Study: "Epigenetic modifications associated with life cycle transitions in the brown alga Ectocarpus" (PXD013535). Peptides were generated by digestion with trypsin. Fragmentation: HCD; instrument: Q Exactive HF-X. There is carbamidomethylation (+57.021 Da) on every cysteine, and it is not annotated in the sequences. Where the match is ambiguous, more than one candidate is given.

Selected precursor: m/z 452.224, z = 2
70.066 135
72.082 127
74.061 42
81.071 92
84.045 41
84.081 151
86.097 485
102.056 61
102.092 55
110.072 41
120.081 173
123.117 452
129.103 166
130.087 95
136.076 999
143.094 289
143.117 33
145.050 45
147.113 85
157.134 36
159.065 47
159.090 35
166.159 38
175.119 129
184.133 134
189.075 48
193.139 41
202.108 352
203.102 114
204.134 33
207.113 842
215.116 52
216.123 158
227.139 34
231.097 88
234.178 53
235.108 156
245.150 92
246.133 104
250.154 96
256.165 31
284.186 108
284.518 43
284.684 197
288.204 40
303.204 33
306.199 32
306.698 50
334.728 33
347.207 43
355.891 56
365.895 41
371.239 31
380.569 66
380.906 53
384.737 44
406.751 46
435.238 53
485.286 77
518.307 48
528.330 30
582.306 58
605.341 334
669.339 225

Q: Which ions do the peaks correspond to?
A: 175.119 (y1), 288.204 (y2), 435.238 (y3), 582.306 (y4), 669.339 (y5), 235.108 (b2), 371.239 (y3-CH4SO), 518.307 (y4-CH4SO), 605.341 (y5-CH4SO), 207.113 (a2), 86.097 (Imm-L/I), 120.081 (Imm-F), 136.076 (Imm-Y)

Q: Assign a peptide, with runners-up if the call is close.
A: {"AYSFM(+15.99)LR": 0.99}

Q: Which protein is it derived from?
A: Uncharacterized protein (Esi_0346_0014, D7FYK3), residues 69 to 75.

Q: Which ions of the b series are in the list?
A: b2.

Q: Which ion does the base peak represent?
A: What appears at m/z 136.076 is Imm-Y, namely the immonium ion of tyrosine.

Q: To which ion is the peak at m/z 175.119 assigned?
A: The signal at m/z 175.119 corresponds to y1, namely the last residue (R), charge 1+.